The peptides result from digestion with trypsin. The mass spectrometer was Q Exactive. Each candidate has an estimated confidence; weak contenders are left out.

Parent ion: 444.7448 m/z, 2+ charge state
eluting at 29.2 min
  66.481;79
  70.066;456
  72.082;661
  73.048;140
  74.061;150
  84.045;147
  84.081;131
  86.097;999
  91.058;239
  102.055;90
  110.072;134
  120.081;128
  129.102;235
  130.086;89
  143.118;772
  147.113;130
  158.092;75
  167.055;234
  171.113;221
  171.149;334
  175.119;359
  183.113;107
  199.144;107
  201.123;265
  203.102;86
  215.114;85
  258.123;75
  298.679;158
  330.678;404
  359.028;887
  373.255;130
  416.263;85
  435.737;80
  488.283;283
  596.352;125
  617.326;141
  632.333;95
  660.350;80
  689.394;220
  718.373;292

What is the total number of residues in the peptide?
Number of residues: 8.

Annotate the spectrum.
175.119 -> y1 +R; 373.255 -> y3 +VV; 488.283 -> y4 +D; 617.326 -> y5 +E; 718.373 -> y6 +T; 171.113 -> b2 +GL; 158.092 -> y1-NH3; 143.118 -> a2; 435.737 -> prec-H2O++; 171.149 -> internal-VV-CO; 199.144 -> internal-VV; 72.082 -> imm. V; 74.061 -> imm. T; 84.045 -> imm. E-H2O; 86.097 -> imm. L/I; 102.055 -> imm. E

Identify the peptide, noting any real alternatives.
GLTEDVVR, 99%